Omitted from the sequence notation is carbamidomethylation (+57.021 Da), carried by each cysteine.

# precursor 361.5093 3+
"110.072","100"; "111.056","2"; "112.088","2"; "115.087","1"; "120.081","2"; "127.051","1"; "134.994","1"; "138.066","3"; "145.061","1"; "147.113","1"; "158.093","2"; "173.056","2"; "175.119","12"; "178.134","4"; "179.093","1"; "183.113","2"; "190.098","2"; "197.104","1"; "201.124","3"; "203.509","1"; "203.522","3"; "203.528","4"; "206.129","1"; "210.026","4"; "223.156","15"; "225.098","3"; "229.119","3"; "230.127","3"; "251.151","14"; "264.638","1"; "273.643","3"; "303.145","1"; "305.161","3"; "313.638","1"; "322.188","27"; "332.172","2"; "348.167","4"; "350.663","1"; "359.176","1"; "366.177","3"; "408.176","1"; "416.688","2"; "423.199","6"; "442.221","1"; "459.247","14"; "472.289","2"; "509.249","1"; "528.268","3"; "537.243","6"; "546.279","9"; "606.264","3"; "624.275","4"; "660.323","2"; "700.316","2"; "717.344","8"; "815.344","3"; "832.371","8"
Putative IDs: {"HLDGNSHFR": 0.99}
Molecular formula: C46H67N17O14
Monoisotopic mass: 1081.5053 Da
Precursor error: +0.7 ppm
Bonds covered: 7 of 8
From protein: Zinc finger protein 644 (ZNF644, Q9H582)
Position in protein: 432-440
Precursor neutral mass: 1081.506 Da
Ions assigned: {"175.119": "y1", "322.188": "y2", "459.247": "y3", "230.127": "y3²⁺", "546.279": "y4", "273.643": "y4²⁺", "660.323": "y5", "717.344": "y6", "359.176": "y6²⁺", "832.371": "y7", "416.688": "y7²⁺", "251.151": "b2", "366.177": "b3", "423.199": "b4", "537.243": "b5", "624.275": "b6", "158.093": "y1-NH3", "305.161": "y2-NH3", "442.221": "y3-NH3", "528.268": "y4-H2O", "264.638": "y4-H2O²⁺", "700.316": "y6-NH3", "350.663": "y6-NH3²⁺", "815.344": "y7-NH3", "408.176": "y7-NH3²⁺", "348.167": "b3-H2O", "606.264": "b6-H2O", "223.156": "a2", "509.249": "a5", "145.061": "int. DG-CO", "173.056": "int. DG", "197.104": "int. SH-CO", "201.124": "int. LD-CO", "225.098": "int. SH", "229.119": "int. LD", "110.072": "immonium H", "112.088": "immonium R-NH3", "120.081": "immonium F"}

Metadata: Sample source (organism): Homo sapiens. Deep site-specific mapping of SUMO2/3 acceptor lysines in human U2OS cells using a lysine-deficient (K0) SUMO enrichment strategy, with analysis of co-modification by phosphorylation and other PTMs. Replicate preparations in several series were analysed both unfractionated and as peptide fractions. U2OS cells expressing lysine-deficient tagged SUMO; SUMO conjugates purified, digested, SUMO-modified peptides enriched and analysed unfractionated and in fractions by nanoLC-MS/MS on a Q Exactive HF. Recorded for this sample: strain: U2OS; material: cells; method: Q Exactive HF; fraction: F1. The spectra were recorded with HCD fragmentation.